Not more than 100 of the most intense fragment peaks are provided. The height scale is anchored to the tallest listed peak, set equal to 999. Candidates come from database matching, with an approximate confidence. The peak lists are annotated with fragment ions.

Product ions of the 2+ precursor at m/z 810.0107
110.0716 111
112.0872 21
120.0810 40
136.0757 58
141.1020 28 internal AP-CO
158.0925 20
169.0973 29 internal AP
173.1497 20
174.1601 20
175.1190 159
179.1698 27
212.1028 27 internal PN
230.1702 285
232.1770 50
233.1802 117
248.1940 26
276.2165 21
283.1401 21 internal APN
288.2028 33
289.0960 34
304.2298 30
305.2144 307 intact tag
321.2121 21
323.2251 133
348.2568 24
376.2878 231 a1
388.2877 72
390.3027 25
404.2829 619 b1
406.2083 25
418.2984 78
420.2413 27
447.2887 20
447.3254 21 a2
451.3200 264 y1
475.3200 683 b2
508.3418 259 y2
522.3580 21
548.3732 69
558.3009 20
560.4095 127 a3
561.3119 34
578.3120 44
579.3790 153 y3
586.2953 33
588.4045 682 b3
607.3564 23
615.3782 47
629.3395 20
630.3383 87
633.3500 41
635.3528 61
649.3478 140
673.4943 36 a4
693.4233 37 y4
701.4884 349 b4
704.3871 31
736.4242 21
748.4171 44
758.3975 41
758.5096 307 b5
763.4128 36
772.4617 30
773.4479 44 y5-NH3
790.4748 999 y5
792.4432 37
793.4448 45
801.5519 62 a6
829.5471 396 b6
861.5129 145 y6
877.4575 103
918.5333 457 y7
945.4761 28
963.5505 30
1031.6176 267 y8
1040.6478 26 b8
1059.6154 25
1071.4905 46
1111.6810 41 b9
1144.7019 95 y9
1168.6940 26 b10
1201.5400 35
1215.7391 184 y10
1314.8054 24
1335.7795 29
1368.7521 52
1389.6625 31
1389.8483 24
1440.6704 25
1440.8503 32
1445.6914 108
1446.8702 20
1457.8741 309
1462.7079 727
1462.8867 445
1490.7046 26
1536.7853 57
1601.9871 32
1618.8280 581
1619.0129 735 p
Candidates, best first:
* [TMTpro]-VAIIGAPNAGK[TMTpro] (0.99)
Modified residues: a TMTpro tag on the N-terminus and a TMTpro tag on K11
Bond coverage: 10 of 10
From protein: GTPase Era, mitochondrial (ERAL1, A0A9F5J4R8)
Position in protein: 174-184
Measured neutral mass: 1618.007 Da
Order not shown by the fragments: none

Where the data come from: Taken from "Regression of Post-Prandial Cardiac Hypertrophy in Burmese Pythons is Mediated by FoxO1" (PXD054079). The material is from Python bivittatus. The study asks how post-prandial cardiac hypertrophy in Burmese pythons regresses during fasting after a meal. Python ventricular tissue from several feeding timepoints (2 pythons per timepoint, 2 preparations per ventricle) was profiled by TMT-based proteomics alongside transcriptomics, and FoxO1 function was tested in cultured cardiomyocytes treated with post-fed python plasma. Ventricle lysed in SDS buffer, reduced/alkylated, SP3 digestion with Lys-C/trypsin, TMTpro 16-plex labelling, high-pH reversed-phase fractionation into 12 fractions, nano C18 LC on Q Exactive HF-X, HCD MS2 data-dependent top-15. The sample: material: heart ventricle tissue; mixed: pooled feeding timepoints (TMT multiplex). Protein cleavage by trypsin. The instrument in this experiment was Q Exactive HF-X. Fragment peaks have been charge-reduced to 1+ wherever their charge could be determined.